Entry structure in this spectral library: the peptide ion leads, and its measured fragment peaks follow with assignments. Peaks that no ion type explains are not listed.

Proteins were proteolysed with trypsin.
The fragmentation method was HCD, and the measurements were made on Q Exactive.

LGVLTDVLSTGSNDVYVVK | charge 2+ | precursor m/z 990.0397
136.076 [29](Y immonium) 147.113 [23](y1) 157.097 [12](internal GV) 171.113 [22](b2)
183.113 [5](internal LS-H2O) 185.165 [15](internal VL-CO) 187.144 [5](internal LT-CO) 197.129 [11](internal LT-H2O)
201.124 [5](internal LS) 213.160 [19](internal VL) 215.103 [6](internal DV) 215.139 [23](internal LT)
235.144 [5](internal VY-CO) 242.186 [5](a3) 246.181 [30](y2) 263.139 [13](internal VY)
270.181 [100](b3) 312.155 [14](internal LTD-H2O) 316.150 [18](internal TDV) 328.186 [6](internal DVL)
330.166 [20](internal LTD) 345.249 [21](y3) 355.271 [28](a4) 362.207 [5](internal VYV)
371.228 [24](internal GVLT) 378.165 [5](internal DVY) 383.265 [17](b4) 401.241 [4](internal VLST)
429.234 [33](internal VLTD) 456.319 [6](a5) 466.302 [6](b5-H2O) 484.313 [6](b5)
508.314 [58](y4) 581.332 [19](b6-H2O) 599.340 [30](b6) 607.382 [24](y5)
670.412 [15](a7) 680.396 [17](b7-H2O) 698.409 [22](b7) 722.407 [11](y6)
836.453 [6](y7) 923.485 [11](y8) 980.504 [49](y9) 1081.551 [34](y10)
1082.555 [44](y10 isotope) 1150.570 [5](y11-H2O) 1151.573 [5](y11-H2O isotope) 1168.586 [89](y11)
1281.671 [71](y12) 1282.673 [87](y12 isotope) 1380.732 [17](y13) 1381.742 [25](y13 isotope)
1478.738 [6](y14-NH3) 1495.761 [17](y14) 1496.770 [28](y14 isotope) 1596.812 [25](y15)
1597.819 [42](y15 isotope)
Reliability: 99%

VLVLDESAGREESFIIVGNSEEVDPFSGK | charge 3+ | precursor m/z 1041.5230
217.133 [4](internal PF-CO) 227.175 [3](internal II) 245.128 [3](internal PF) 291.166 [22](y3)
312.228 [14](b3) 328.187 [3](internal VLD) 346.124 [4](internal EES) 438.235 [4](y4)
447.188 [7](internal DPFS) 517.277 [7](y5-H2O) 535.288 [100](y5) 649.834 [8](b12²⁺)
650.313 [24](y6) 684.343 [18](b13-H2O²⁺) 693.350 [16](b13²⁺) 749.383 [11](y7)
757.877 [10](b14-H2O²⁺) 766.884 [4](b14²⁺) 767.384 [5](b14²⁺ isotope) 823.426 [5](b15²⁺)
878.428 [10](y8) 1007.470 [9](y9) 1094.499 [11](y10) 1191.520 [3](y11-NH3)
1208.546 [13](y11) 1247.559 [3](y12-H2O) 1248.540 [11](y12-NH3) 1265.565 [39](y12)
1298.660 [7](b12) 1347.612 [5](y13-NH3) 1364.635 [21](y13) 1367.678 [11](b13-H2O)
1385.692 [13](b13) 1460.692 [3](y14-NH3) 1461.704 [3](y14-NH3 isotope) 1477.720 [11](y14)
1504.765 [8](a14) 1532.763 [35](b14) 1617.847 [8](a15) 1645.845 [24](b15)
1730.930 [4](a16) 1758.915 [70](b16) 1858.009 [7](b17) 1915.019 [3](b18)
Reliability: 99%